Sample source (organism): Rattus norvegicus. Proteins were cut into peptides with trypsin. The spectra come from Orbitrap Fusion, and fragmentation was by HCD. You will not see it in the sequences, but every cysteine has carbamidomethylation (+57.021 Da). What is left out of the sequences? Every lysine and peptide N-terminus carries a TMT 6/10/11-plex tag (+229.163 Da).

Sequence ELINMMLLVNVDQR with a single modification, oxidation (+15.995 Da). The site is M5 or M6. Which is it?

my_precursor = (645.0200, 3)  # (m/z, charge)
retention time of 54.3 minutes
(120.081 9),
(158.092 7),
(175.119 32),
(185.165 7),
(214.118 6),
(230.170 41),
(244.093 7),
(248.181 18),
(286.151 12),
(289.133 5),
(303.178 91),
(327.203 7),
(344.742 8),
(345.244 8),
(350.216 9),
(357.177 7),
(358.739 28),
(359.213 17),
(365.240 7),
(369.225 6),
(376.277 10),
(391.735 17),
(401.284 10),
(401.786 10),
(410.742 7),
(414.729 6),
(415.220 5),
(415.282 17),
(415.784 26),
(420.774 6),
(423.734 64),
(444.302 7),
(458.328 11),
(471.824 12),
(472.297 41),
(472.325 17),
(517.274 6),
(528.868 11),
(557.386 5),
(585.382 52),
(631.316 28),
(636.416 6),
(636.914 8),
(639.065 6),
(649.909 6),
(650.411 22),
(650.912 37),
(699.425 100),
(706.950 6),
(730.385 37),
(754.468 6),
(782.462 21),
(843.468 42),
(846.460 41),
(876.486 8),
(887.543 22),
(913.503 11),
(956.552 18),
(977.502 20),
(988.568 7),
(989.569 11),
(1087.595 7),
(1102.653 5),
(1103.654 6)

The location is M5: ELINM(+15.99)MLLVNVDQR. Putting the modification on M5 matches b5 at 846.460 and y9 at 1087.595; putting it on M6 does not.

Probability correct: 99%
Ion assignments: 175.119 y1, 303.178 y2, 517.274 y4, 631.316 y5, 730.385 y6, 843.468 y7, 956.552 y8, 1087.595 y9, 359.213 b1, 472.297 b2, 585.382 b3, 699.425 b4, 846.460 b5, 977.502 b6, 158.092 y1-NH3, 286.151 y2-NH3, 782.462 b5-CH4SO, 913.503 b6-CH4SO, 444.302 a2, 557.386 a3, 214.118 internal VN, 244.093 internal DQ, 327.203 internal LVN, 230.170 tag ion